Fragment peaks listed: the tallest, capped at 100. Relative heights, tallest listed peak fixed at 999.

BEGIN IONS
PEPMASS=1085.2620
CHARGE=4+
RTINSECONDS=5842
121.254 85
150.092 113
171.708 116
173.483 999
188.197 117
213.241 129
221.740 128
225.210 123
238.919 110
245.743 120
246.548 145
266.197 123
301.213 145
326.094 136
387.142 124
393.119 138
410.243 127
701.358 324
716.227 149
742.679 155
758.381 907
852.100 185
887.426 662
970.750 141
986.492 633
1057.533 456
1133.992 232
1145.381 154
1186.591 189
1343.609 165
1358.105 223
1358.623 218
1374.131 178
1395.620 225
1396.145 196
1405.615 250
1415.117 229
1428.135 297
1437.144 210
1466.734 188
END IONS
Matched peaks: 410.243 int PLAQ, 701.358 y6, 758.381 y7, 887.426 y8, 986.492 y9, 1057.533 y10, 1133.992 b19 2+, 1428.135 b25-NH3 2+
Best candidate: EM(+15.99)QENDASMRDVVFNYLHATAFQGTPLAQAVEGPSENVR [35%]; or EMQENDASM(+15.99)RDVVFNYLHATAFQGTPLAQAVEGPSENVR [25%]
The site of the modification is ambiguous.
Observed mass: 4337.019 Da

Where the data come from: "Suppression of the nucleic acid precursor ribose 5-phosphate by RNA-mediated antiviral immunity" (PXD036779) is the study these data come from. Sample source (organism): Homo sapiens. The study asks how the antiviral kinase PKR changes host glucose metabolism, and proposes that it phosphorylates and inhibits ribose 5-phosphate isomerase A (RPIA). In this proteomics part, split-Venus-tagged RPIA was co-expressed in PKR-suppressed HEK293 cells with either wild-type PKR or kinase-dead PKR (K296R). Complexes were captured by GFP-Trap to map phosphorylated residues. Experimental condition: strain: HEK293 (PKR suppressed); material: cells; time: 48 h after transfection; extract: GFP-Trap pull-down, tryptic digest. Digestion enzyme: trypsin. Source instrument: Orbitrap Fusion.